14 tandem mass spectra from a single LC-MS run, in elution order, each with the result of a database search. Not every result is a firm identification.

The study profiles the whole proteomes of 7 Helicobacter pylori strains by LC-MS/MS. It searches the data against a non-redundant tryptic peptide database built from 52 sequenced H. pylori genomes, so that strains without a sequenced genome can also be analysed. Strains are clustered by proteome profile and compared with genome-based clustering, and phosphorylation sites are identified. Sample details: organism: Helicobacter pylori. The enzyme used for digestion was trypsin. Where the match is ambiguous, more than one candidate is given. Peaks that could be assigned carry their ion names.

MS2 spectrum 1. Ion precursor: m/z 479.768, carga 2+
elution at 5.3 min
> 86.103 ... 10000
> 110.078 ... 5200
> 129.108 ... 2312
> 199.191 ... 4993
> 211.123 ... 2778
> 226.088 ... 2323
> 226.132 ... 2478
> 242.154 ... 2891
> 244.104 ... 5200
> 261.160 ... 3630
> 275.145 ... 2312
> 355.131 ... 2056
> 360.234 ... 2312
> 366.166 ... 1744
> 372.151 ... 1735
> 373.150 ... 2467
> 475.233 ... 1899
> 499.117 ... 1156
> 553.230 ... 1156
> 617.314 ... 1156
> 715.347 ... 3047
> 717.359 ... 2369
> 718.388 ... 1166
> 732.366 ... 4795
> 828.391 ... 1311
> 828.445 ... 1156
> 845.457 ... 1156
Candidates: unidentified
Precursor neutral mass: 957.521 Da

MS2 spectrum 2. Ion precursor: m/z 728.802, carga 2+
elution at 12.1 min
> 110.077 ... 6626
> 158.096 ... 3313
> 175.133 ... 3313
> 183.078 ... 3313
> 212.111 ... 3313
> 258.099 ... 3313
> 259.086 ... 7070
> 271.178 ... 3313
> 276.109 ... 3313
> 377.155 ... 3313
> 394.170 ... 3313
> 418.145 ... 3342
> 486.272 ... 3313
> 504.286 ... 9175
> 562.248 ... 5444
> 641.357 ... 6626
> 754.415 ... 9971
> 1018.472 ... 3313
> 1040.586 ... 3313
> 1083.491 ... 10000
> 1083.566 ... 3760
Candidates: unidentified
Precursor neutral mass: 1455.589 Da

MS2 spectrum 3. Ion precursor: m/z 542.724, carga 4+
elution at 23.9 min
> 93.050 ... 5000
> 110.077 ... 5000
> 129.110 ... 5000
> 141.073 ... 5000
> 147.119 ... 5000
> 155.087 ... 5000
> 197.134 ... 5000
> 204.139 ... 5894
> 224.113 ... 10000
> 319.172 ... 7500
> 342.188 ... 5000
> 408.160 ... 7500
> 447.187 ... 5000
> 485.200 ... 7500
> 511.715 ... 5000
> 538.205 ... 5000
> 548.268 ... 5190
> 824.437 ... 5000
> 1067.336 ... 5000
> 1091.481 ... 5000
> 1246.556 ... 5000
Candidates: unknown
Precursor neutral mass: 2166.867 Da

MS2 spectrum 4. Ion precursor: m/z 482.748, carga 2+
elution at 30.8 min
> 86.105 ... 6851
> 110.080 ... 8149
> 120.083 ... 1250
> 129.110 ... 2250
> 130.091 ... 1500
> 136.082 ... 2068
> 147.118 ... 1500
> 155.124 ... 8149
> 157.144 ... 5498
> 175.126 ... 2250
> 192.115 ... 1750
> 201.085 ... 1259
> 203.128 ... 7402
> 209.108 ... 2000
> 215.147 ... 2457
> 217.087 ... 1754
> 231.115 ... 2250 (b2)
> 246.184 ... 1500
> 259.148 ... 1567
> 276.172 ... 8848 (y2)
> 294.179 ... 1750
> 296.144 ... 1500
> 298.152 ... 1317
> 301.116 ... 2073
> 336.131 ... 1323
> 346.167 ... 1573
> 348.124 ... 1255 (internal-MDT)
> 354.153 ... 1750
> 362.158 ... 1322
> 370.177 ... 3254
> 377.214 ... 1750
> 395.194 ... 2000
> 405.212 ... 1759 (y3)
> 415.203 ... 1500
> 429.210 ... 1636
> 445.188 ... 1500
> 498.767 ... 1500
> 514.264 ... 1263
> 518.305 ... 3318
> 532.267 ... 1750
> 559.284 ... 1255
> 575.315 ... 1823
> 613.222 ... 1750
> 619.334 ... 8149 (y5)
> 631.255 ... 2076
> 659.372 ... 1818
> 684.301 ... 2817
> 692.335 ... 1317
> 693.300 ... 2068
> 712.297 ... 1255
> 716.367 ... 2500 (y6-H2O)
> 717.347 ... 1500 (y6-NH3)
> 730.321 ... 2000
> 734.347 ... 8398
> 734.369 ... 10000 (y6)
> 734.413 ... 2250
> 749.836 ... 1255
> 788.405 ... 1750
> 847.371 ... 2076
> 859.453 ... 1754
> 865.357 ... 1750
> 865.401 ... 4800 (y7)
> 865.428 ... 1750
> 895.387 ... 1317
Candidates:
1) VMDTLETR | 98%
Molecular formula: C39H69N11O15S | Cleavages seen: 5 of 7 | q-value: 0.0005 | Precursor neutral mass: 963.481 Da

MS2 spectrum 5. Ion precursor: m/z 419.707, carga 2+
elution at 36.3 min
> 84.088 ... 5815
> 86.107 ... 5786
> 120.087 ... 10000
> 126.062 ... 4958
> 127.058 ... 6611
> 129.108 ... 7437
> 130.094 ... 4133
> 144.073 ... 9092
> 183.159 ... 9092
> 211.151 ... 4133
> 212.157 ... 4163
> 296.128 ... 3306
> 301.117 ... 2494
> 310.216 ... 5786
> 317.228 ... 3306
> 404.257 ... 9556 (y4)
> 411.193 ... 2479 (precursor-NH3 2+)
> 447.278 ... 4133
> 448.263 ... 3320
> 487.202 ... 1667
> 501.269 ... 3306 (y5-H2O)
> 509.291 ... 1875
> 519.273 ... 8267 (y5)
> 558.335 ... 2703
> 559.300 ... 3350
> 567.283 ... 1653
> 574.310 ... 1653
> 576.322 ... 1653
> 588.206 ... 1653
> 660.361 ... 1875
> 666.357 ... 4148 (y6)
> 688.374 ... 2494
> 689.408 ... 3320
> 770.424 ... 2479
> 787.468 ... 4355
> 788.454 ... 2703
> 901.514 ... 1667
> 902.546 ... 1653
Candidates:
1) GDFDSGLK | 65%
2) other | 35%
Precursor neutral mass: 837.399 Da

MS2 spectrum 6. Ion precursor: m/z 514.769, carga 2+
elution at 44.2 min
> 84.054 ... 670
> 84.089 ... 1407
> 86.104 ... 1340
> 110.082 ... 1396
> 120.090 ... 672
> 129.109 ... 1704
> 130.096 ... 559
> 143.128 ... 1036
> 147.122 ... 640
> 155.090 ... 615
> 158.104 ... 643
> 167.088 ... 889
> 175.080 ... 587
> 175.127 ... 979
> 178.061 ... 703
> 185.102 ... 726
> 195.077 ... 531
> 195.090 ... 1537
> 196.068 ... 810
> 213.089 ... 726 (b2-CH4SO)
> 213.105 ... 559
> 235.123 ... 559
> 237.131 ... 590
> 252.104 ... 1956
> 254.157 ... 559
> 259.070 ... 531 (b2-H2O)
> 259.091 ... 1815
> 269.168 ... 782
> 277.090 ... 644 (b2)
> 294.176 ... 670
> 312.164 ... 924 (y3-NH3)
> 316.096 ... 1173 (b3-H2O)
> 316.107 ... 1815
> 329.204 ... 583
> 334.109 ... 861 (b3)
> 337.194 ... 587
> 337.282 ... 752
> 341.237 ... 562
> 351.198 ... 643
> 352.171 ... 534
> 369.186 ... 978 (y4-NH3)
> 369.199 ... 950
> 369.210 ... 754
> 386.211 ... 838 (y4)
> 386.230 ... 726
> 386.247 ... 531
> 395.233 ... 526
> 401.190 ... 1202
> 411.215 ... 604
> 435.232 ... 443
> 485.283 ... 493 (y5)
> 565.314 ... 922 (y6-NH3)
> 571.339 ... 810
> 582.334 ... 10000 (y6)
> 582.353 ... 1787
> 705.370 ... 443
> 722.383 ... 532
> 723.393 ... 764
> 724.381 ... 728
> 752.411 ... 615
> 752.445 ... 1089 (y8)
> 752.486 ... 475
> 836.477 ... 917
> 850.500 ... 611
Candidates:
1) EM[Oxidation]GIPVGPGR | 99%
Molecular formula: C43H73N13O14S | Cleavages seen: 5 of 9 | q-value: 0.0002 | From protein: DNA polymerase III subunit alpha (dnaE, P56157) | Precursor neutral mass: 1027.523 Da

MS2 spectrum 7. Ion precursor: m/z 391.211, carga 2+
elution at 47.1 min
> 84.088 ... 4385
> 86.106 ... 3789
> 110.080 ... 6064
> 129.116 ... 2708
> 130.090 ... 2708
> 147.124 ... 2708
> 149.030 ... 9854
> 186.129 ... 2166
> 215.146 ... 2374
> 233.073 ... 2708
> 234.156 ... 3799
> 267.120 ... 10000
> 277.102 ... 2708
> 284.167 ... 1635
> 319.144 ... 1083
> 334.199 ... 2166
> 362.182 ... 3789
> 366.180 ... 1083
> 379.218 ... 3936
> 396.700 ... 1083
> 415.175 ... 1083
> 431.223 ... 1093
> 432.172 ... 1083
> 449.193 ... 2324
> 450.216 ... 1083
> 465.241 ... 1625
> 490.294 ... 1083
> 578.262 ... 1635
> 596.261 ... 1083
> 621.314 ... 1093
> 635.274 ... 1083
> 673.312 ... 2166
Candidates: unidentified
Precursor neutral mass: 780.407 Da

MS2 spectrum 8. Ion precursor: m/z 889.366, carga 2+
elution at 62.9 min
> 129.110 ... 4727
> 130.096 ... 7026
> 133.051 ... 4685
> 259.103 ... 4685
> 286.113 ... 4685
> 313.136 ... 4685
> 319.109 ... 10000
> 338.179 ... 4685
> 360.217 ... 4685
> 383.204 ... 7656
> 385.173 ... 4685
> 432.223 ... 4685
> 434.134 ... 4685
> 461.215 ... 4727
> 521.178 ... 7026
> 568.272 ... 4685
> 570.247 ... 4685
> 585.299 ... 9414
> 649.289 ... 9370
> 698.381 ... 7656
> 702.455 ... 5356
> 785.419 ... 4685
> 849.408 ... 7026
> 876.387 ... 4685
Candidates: no confident match
Precursor neutral mass: 1776.717 Da

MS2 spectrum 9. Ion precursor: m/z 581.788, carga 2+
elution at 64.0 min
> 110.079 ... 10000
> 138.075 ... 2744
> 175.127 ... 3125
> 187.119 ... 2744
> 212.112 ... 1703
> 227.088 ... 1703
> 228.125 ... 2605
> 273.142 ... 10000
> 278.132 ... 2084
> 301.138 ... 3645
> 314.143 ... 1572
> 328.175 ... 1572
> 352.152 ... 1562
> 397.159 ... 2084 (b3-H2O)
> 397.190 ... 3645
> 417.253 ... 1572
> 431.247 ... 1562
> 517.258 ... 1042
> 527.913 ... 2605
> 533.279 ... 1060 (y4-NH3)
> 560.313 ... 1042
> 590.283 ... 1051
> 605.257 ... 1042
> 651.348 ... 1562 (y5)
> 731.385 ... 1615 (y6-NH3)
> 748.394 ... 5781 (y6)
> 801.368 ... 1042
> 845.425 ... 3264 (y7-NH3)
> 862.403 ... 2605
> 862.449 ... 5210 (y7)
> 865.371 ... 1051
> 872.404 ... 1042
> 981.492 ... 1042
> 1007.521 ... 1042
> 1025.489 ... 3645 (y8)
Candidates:
1) HYNPTFIDR | 99%
Molecular formula: C53H75N15O15 | Cleavages seen: 4 of 8 | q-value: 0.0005 | From protein: UDP-N-acetylmuramate--L-alanine ligase (murC, O25340) | Precursor neutral mass: 1161.561 Da

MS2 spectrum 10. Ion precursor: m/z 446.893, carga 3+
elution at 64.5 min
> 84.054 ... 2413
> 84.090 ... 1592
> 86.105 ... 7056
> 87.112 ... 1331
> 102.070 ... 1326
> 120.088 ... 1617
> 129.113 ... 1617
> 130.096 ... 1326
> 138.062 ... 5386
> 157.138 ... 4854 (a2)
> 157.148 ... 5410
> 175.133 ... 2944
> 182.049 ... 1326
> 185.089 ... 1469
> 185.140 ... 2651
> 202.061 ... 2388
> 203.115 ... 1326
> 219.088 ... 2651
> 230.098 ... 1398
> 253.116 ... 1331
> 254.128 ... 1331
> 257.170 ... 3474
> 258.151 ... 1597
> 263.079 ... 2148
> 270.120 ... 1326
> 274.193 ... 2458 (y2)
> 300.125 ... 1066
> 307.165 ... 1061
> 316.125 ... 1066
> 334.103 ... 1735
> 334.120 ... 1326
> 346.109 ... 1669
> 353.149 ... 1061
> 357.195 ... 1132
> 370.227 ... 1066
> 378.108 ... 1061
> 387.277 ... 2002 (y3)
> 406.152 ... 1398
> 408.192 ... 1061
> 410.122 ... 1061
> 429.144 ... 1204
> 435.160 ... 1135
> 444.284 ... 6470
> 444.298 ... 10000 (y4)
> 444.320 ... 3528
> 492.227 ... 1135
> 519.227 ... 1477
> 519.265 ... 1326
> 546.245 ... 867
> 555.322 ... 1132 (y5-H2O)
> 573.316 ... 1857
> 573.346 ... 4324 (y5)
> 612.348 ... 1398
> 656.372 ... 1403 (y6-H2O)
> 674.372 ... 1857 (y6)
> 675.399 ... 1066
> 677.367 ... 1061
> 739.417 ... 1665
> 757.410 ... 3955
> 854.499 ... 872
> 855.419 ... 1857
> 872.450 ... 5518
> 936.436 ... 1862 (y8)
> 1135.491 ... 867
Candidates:
1) AIAM[Oxidation]DM[Oxidation]TEGLVR | 90%
Molecular formula: C54H95N15O20S2 | Cleavages seen: 6 of 11 | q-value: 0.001 | From protein: ATP synthase subunit beta (atpD, P55988) | Precursor neutral mass: 1337.657 Da

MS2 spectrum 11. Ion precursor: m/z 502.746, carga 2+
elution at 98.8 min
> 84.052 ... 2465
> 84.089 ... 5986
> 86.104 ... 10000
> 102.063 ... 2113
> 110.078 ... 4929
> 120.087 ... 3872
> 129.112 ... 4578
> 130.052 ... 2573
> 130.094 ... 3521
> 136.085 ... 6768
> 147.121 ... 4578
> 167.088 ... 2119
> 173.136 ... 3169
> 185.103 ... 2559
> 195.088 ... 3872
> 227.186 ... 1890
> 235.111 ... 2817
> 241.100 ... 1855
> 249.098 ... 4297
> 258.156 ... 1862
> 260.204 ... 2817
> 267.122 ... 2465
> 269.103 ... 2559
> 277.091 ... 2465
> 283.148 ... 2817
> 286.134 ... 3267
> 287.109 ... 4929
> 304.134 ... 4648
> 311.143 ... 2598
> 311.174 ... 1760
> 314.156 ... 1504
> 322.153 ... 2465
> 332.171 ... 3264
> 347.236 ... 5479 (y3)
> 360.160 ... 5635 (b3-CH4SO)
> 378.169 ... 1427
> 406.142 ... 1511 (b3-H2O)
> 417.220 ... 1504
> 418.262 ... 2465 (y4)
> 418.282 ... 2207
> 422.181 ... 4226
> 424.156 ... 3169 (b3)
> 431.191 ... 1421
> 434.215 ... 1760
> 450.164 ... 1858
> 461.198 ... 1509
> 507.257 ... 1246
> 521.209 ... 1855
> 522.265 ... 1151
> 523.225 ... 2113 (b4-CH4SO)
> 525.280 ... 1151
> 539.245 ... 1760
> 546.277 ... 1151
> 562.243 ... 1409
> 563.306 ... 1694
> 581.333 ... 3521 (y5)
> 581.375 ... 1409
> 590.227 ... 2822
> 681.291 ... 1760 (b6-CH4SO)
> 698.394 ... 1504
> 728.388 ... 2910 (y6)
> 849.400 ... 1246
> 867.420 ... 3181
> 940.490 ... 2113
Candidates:
1) M[Oxidation]EFYASLK | 90%
Molecular formula: C46H69N9O14S | Cleavages seen: 4 of 7 | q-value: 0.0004 | From protein: Beta-ketoacyl-[acyl-carrier-protein] synthase III (fabH, O24994) | Precursor neutral mass: 1003.477 Da

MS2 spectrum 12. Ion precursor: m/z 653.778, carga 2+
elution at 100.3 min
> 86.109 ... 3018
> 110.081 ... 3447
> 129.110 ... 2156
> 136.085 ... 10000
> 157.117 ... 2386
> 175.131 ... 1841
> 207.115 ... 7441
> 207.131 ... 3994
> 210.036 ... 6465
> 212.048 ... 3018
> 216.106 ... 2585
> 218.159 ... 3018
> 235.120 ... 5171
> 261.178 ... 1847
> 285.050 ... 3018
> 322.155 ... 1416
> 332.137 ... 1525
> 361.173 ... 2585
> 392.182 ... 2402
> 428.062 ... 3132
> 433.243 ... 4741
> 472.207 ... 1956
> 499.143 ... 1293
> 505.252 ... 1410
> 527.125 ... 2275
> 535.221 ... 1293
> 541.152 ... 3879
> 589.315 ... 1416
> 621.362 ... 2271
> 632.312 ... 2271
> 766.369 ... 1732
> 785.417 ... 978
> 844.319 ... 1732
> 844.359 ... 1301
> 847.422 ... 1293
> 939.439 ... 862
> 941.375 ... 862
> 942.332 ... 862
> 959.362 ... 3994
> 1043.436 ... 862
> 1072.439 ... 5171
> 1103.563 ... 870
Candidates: none found
Precursor neutral mass: 1305.541 Da

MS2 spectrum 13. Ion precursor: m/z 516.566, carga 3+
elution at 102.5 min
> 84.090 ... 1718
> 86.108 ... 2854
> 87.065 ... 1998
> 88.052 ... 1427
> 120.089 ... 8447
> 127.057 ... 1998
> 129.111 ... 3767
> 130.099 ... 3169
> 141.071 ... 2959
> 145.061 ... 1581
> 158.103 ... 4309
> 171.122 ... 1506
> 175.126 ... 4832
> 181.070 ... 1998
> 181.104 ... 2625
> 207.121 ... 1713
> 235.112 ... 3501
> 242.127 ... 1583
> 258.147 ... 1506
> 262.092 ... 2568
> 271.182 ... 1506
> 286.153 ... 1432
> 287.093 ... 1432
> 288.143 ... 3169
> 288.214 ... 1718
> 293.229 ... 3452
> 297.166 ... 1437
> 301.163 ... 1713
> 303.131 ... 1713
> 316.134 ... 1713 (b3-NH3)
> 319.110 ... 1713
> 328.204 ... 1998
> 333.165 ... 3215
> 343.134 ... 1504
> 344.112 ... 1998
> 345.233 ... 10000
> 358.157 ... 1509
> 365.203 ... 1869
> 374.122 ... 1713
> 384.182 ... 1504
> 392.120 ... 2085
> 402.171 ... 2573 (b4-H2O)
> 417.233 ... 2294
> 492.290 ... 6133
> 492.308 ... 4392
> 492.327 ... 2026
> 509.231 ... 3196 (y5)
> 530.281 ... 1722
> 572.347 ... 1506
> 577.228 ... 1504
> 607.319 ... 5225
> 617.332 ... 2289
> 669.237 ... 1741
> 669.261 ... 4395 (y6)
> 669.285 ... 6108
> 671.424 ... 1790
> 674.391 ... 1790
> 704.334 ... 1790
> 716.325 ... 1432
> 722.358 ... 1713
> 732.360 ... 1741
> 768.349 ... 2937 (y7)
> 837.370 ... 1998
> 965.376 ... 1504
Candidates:
1) NAFSVNM[Oxidation]VC[Carbamidomethyl]GSSMK | 60%
2) other | 40%
Precursor neutral mass: 1546.676 Da

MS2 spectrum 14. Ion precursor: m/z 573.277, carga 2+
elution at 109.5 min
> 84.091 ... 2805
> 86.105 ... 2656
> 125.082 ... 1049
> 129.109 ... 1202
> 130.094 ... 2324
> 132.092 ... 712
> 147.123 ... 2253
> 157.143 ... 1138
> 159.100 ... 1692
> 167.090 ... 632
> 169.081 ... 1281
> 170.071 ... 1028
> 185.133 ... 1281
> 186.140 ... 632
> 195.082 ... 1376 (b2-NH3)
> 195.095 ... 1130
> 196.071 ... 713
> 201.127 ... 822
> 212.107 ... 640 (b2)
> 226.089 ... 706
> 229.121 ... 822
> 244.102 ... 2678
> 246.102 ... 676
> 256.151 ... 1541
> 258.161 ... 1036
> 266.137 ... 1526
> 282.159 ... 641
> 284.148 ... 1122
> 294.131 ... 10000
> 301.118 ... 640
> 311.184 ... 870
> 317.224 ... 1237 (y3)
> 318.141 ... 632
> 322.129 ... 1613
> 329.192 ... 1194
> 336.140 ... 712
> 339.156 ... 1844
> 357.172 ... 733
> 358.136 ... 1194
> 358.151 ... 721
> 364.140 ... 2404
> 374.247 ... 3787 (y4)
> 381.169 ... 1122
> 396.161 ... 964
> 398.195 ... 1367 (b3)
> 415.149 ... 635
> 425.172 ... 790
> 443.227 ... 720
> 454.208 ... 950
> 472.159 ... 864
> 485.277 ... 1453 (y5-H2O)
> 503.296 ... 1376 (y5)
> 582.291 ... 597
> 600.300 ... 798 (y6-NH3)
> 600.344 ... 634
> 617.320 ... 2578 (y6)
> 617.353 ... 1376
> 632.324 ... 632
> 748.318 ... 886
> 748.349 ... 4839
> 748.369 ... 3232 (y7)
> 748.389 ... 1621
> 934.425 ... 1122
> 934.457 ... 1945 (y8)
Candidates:
1) NPWMNEGGIK | 99%
Molecular formula: C50H76N14O15S | Cleavages seen: 6 of 9 | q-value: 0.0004 | From protein: Translation initiation factor IF-2 (infB, A0A7Z6X7P9) | Precursor neutral mass: 1144.539 Da